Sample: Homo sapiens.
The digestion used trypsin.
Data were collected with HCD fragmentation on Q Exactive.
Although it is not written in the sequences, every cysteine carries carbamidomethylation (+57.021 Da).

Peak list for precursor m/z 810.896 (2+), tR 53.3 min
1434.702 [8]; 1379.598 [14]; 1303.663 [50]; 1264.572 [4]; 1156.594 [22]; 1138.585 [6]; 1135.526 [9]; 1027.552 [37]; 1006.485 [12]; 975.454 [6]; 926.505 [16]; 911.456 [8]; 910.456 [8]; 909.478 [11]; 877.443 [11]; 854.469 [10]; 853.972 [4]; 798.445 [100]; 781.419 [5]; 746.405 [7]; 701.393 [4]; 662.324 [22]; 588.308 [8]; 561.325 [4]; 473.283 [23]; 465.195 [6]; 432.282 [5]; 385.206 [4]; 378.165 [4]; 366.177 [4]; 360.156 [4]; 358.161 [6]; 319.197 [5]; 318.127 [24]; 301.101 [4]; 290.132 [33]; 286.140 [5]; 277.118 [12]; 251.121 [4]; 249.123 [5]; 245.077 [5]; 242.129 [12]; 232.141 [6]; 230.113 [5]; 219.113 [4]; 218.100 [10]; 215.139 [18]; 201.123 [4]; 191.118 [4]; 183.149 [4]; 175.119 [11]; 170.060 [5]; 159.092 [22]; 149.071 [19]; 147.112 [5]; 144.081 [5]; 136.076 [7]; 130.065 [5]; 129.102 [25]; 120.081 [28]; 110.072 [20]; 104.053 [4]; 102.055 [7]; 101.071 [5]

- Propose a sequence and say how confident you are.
  WMFETQPLDQLGR (almost certain, 99%)

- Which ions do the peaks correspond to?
  imm(Q) 101.071
imm(E) 102.055
imm(M) 104.053
imm(F) 120.081
imm(W) 159.092
y1 175.119
internal TQ 230.113
y2 232.141
internal FE-CO 249.123
internal FE 277.118
a2 290.132
b2 318.127
internal FET-H2O 360.156
internal FET 378.165
b3 465.195
y4 473.283
y5 588.308
y6 701.393
y7-NH3 781.419
y7 798.445
y8-NH3 909.478
y8 926.505
y9 1027.552
y10-H2O 1138.585
y10 1156.594
y11 1303.663
y12 1434.702
Another precursor seems to contribute: LEDEEEMNAELTAK (2+), giving y1 147.112, y3 319.197, b3 358.161, y4 432.282, y5 561.325, y7 746.405, y8 877.443, y9 1006.485, y10 1135.526, y11 1264.572, y12 1379.598